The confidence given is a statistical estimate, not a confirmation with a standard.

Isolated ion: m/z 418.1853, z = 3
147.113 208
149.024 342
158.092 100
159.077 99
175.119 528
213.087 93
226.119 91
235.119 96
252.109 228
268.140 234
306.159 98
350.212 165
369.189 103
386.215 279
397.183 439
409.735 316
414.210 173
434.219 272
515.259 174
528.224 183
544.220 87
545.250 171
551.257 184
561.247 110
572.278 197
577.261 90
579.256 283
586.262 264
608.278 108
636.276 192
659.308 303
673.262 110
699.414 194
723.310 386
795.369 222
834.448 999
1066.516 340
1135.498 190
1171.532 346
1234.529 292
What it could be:
  QREM[+15.9949]EEQMR, firm
Chemical formula: C47H81N17O19S2; Error: +0.4 ppm; Protein: Splicing factor, proline- and glutamine-rich (Sfpq, Q8VIJ6); Measured neutral mass: 1251.534 Da
Annotated peaks:
175.119: y1
306.159: y2
434.219: y3
414.210: b3
561.247: b4
158.092: y1-NH3
545.250: y4-H2O
268.140: b2-NH3
397.183: b3-NH3
544.220: b4-NH3
673.262: b5-NH3
386.215: a3

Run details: The origin of the sample is Mus musculus. Experimental condition: material: RNA pull-down eluate from differentiated neuronal cell lysate; extract: desthiobiotinylated RNA affinity purification. Digestion protease: trypsin. For these measurements the instrument was Q Exactive HF. Where isotope peaks gave a fragment's charge, it was converted to its singly charged m/z.